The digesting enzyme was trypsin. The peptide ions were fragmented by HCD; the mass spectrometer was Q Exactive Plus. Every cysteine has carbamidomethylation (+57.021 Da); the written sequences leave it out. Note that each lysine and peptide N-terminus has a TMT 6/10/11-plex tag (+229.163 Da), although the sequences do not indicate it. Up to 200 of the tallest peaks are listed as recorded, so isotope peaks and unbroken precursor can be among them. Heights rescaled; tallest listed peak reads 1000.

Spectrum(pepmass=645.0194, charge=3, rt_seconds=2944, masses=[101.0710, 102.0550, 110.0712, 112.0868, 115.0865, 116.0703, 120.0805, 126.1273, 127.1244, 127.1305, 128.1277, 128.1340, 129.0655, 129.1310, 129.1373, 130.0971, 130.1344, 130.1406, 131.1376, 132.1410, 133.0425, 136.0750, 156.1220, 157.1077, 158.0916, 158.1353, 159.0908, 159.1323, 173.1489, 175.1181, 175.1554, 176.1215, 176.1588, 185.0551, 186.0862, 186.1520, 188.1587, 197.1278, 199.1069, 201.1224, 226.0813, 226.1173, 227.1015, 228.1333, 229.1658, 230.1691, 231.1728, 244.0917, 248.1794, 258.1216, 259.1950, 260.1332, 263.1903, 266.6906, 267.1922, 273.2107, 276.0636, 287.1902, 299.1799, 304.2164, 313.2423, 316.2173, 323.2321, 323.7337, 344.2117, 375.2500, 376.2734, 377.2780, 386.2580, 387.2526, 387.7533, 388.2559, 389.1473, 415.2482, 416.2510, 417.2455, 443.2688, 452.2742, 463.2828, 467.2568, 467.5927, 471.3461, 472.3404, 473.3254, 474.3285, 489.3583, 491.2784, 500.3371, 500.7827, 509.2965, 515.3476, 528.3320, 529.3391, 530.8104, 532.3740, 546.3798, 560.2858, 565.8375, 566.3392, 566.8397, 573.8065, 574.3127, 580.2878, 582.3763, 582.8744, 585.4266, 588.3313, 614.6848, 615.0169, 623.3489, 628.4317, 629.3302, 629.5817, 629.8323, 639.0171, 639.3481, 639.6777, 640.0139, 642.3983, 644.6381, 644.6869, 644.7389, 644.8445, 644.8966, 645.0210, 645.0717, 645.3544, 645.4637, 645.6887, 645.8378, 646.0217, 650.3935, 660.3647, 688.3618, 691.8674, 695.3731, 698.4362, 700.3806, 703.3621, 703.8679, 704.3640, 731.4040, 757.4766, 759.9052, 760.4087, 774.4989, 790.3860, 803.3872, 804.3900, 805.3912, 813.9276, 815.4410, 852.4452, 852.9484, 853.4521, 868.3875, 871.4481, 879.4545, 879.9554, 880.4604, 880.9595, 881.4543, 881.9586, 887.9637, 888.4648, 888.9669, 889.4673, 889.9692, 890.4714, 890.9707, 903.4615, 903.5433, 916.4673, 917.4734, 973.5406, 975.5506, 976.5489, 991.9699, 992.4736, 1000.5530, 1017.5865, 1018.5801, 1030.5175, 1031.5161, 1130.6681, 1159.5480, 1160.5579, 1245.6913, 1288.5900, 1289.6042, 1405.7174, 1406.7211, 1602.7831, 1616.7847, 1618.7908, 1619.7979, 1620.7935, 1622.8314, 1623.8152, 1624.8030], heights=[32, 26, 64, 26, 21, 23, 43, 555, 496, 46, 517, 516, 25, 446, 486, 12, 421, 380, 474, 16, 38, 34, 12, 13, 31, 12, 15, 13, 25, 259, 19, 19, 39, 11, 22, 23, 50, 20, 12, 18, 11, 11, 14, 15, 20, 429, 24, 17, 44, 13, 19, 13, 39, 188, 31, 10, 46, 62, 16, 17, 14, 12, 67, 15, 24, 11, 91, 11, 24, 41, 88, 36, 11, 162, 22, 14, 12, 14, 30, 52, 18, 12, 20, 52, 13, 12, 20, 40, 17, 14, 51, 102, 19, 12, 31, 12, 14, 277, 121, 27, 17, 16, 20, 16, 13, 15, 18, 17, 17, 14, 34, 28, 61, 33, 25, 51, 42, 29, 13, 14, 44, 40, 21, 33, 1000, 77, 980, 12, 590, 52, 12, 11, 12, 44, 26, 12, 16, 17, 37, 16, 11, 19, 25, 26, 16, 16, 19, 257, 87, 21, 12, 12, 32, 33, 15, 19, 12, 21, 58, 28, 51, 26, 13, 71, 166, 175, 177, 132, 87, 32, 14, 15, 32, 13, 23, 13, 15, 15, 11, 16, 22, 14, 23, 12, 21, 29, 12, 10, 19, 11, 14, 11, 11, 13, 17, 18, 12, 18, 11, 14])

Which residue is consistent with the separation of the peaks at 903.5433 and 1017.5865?
With a residue mass of 114.0429, asparagine (N) matches the gap of 114.0432.

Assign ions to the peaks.
imm Q: 101.0710
imm E: 102.0550
imm R-NH3: 112.0868
reporter ion: 126.1273
reporter ion: 127.1244
reporter ion: 127.1305
reporter ion: 128.1277
reporter ion: 128.1340
reporter ion: 129.1310
reporter ion: 129.1373
reporter ion: 130.1344
reporter ion: 130.1406
reporter ion: 131.1376
reporter ion isotope: 132.1410
imm C(cam): 133.0425
y1-H2O: 157.1077
y1-NH3: 158.0916
y1: 175.1181
y1 isotope: 176.1215
NE-H2O internal: 226.0813
LN internal: 228.1333
cleaved tag: 230.1691
cleaved tag isotope: 231.1728
NE internal: 244.0917
a1: 259.1950
y2^2+: 266.6906
y2^2+ isotope: 267.1922
CD internal: 276.0636
b1: 287.1902
y3^2+: 323.2321
y3^2+ isotope: 323.7337
a2: 387.2526
y4^2+: 387.7533
y4^2+ isotope: 388.2559
LCD internal: 389.1473
b2: 415.2482
b2 isotope: 416.2510
y5-H2O^2+: 443.2688
y5^2+: 452.2742
LK internal: 471.3461
a3: 500.3371
y6-NH3^2+: 500.7827
y6^2+: 509.2965
y2-NH3: 515.3476
b3: 528.3320
b3 isotope: 529.3391
y2: 532.3740
y7^2+: 565.8375
y7^2+ isotope: 566.3392
y7^2+ 2nd isotope: 566.8397
y8^2+: 623.3489
y3-NH3: 628.4317
prec-H2O^3+: 639.0171
prec-NH3^3+: 639.3481
prec-NH3^3+ isotope: 639.6777
prec-NH3^3+ 2nd isotope: 640.0139
prec^3+: 645.0210
prec^3+ isotope: 645.3544
prec^3+ 2nd isotope: 645.6887
prec^3+ 3rd isotope: 646.0217
a4: 660.3647
b4: 688.3618
y9^2+: 703.3621
y9^2+ isotope: 703.8679
y9^2+ 2nd isotope: 704.3640
y4-NH3: 757.4766
y10^2+: 759.9052
y10^2+ isotope: 760.4087
y4: 774.4989
b5: 803.3872
b5 isotope: 804.3900
b5 2nd isotope: 805.3912
y5: 903.5433
b6: 916.4673
b6 isotope: 917.4734
y6-NH3: 1000.5530
y6: 1017.5865
b7: 1030.5175
b7 isotope: 1031.5161
y7: 1130.6681
b8: 1159.5480
b8 isotope: 1160.5579
y8: 1245.6913
b9: 1288.5900
b9 isotope: 1289.6042
y9: 1405.7174
y9 isotope: 1406.7211

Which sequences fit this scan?
GQLCDLNEELKR 0.99

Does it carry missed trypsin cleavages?
1, C-terminal to K11.

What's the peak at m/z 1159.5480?
The ion observed at m/z 1159.5480 is b8. It represents the first 8 residues (GQLCDLNE), charge 1+.